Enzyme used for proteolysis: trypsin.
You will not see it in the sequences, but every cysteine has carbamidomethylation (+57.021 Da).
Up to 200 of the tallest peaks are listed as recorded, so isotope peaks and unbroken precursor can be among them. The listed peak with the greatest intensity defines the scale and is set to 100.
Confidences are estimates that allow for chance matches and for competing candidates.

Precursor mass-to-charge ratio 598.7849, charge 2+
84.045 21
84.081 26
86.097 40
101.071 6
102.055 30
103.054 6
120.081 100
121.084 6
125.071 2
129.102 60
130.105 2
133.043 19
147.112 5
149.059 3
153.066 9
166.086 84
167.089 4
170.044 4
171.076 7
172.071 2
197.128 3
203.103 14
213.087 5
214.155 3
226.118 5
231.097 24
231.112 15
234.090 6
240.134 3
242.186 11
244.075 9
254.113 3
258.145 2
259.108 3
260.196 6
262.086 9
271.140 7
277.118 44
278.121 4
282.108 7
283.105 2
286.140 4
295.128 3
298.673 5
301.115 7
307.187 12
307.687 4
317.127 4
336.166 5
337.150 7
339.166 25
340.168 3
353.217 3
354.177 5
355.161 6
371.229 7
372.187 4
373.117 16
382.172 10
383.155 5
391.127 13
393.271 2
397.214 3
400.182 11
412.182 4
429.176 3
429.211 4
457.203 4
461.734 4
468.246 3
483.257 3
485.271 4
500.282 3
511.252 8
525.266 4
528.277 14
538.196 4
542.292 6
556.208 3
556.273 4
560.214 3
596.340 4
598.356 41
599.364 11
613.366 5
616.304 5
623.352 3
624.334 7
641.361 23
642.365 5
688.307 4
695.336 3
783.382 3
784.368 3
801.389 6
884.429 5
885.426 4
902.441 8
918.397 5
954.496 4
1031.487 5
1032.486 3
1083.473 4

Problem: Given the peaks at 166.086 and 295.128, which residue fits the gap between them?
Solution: With a residue mass of 129.043, glutamate (E) matches the gap of 129.042.

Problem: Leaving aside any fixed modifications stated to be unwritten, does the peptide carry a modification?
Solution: No modifications to list.

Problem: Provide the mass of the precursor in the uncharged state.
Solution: 1195.555 Da, the result of (m/z minus 1.00728) times 2.

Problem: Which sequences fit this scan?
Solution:
- IKENGVCTEF | secure

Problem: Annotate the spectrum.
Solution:
imm E-H2O 84.045
imm K-NH3 84.081
imm L/I 86.097
imm E 102.055
imm F 120.081
imm F 13C 121.084
imm C(cam) 133.043
y1 166.086
y1 13C 167.089
int(NG) 172.071
int(TE-CO) 203.103
int(TE-H2O) 213.087
int(TE) 231.097
int(CT-CO) 234.090
int(KE-H2O) 240.134
b2 242.186
int(CT-H2O) 244.075
int(KE) 258.145
int(CT) 262.086
int(NGV) 271.140
y2-H2O 277.118
y2-H2O 13C 278.121
int(ENG-H2O) 283.105
y2 295.128
int(ENG) 301.115
int(GVC) 317.127
b3-H2O 353.217
int(KEN-H2O) 354.177
b3 371.229
int(KEN) 372.187
int(CTE-H2O) 373.117
int(CTE) 391.127
int(ENGV) 400.182
int(KENG) 429.211
b4-NH3 468.246
b4 485.271
b5-NH3 525.266
y4-H2O 538.196
b5 542.292
y4 556.208
a6 613.366
b6-H2O 623.352
b6-NH3 624.334
b6 641.361
b6 13C 642.365
b7-H2O 783.382
b7-NH3 784.368
b7 801.389
b8-H2O 884.429
b8-H2O 13C 885.426
b8 902.441
b9 1031.487
b9 13C 1032.486
y9 1083.473

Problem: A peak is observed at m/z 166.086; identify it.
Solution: At m/z 166.086: y1, corresponding to the last residue (F), charge 1+.

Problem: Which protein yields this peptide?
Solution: Alpha-2u globulin (Mup4l4, F7EMS3), residues 77 to 86; the same sequence is also encoded elsewhere (other genes: 2).

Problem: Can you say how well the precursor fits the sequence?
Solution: Referenced to the computed m/z of 598.7844, the error is +0.8 ppm.